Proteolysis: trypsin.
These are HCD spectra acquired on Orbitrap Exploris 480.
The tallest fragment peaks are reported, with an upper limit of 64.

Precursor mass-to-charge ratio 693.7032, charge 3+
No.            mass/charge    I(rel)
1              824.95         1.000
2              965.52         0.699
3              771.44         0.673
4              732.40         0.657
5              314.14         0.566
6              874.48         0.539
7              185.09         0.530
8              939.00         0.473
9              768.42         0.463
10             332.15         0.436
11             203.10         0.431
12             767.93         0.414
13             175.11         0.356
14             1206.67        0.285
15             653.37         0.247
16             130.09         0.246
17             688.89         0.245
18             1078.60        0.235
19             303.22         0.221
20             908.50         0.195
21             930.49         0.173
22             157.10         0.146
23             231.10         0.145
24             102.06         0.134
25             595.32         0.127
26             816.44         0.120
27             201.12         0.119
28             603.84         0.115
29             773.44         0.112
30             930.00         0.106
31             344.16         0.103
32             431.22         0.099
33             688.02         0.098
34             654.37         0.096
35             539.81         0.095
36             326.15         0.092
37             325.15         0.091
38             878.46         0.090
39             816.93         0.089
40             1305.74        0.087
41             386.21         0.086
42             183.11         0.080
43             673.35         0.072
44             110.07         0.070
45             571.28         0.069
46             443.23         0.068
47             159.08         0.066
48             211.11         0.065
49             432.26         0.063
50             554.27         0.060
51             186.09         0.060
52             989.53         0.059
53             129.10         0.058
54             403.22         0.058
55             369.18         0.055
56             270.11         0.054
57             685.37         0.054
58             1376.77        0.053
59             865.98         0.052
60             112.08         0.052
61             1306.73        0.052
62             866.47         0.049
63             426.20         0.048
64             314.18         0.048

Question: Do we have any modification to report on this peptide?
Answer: Negative.

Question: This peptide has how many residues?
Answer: The peptide has 19 residues.

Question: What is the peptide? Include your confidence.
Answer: TTEVNASAVQIGHPIEEKR
Confidence: 99%

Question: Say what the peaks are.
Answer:
- imm. E, 102.06
- imm. H, 110.07
- int. AS, 159.08
- a2, 175.11
- b2-H2O, 185.09
- b2, 203.10
- int. TE, 231.10
- y2, 303.22
- b3-H2O, 314.14
- b3, 332.15
- int. NASA, 344.16
- a4, 403.22
- b4, 431.22
- y3, 432.26
- y9 2+, 539.81
- y10-NH3 2+, 595.32
- y10 2+, 603.84
- y11 2+, 653.37
- y12 2+, 688.89
- y13 2+, 732.40
- y14 2+, 767.93
- y14 2+ 13C, 768.42
- y6, 771.44
- y15 2+, 824.95
- y16 2+, 874.48
- y7, 908.50
- y17-H2O 2+, 930.00
- y17-NH3 2+, 930.49
- y17 2+, 939.00
- y8, 965.52
- y18 2+, 989.53
- y9, 1078.60
- y10, 1206.67
- y11, 1305.74
- y12, 1376.77

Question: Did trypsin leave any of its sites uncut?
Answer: The sequence shows 1: after K18.

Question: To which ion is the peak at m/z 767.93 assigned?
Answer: The signal at m/z 767.93 corresponds to y14 2+, namely the last 14 residues (ASAVQIGHPIEEKR), charge 2+.